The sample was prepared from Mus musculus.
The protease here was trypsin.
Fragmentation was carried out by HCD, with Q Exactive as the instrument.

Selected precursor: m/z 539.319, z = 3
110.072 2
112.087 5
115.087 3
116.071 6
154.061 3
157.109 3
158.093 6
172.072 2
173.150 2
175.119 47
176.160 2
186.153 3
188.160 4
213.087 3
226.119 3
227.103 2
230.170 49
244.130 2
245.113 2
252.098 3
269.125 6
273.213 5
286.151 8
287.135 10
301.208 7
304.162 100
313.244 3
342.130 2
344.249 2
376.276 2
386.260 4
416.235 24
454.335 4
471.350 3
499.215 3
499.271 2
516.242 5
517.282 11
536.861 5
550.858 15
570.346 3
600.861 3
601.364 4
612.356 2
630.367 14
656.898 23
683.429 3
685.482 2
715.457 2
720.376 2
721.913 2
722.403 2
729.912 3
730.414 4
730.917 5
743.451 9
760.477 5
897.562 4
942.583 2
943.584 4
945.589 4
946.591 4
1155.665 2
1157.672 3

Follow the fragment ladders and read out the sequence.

Precursor (3+) at m/z 539.319: neutral mass 1614.935 Da.

y ladder from the C-terminus, baseline water + proton = 19.018:
y1 175.119: +156.101 = R
y2 304.162: +129.043 = possibly E
y4 516.242: +212.080 = a gap that could be D + P
What is left from the last y ion to MH+: 1099.70 = a gap, not read here

The b series is read from the N-terminus and starts from a proton (1.007):
b1 301.208: +300.201 = A with the terminal +229.16
b2 416.235: +115.027 = D
b3 517.282: +101.047 = T
b4 630.367: +113.085 = L/I
b5 743.451: +113.084 = L/I

Given the precursor mass, the b ion at 743.451 and the y ion at 516.242 break bonds that are 357.26 apart: K(+229.16)

Reading, N- to C-terminus: [TMT6plex]-ADTLLK[TMT6plex][gap 212.080][gap 129.043]R (unresolved stretches are given as masses). L stands for leucine or isoleucine, which have the same mass.

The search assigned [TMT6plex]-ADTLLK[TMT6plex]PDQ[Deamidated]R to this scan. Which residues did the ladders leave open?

PD accounts for the 212.080 gap (calc. 212.080).
Q[Deamidated] accounts for the 129.043 gap (calc. 129.043).
The peptide's calculated mass is 1614.935 Da.

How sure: confident, 99%
Assigned peaks: 112.09 [imm(R-NH3)] | 157.11 [y1-H2O] | 158.09 [y1-NH3] | 175.12 [y1] | 213.09 [internal-PD] | 230.17 [whole tag] | 273.21 [a1] | 286.15 [y2-H2O] | 287.14 [y2-NH3] | 301.21 [b1] | 304.16 [y2] | 342.13 [internal-PDQ[Deamidated]] | 416.24 [b2] | 471.35 [internal-LK[TMT6plex]] | 499.22 [y4-NH3] | 499.27 [b3-H2O] | 516.24 [y4] | 517.28 [b3] | 550.86 [b6++] | 570.35 [internal-K[TMT6plex]PD] | 600.86 [y8++] | 601.36 [y8++ isotope] | 612.36 [b4-H2O] | 630.37 [b4] | 656.90 [b8++] | 683.43 [internal-LK[TMT6plex]PD] | 685.48 [internal-TLLK[TMT6plex]] | 715.46 [a5] | 743.45 [b5]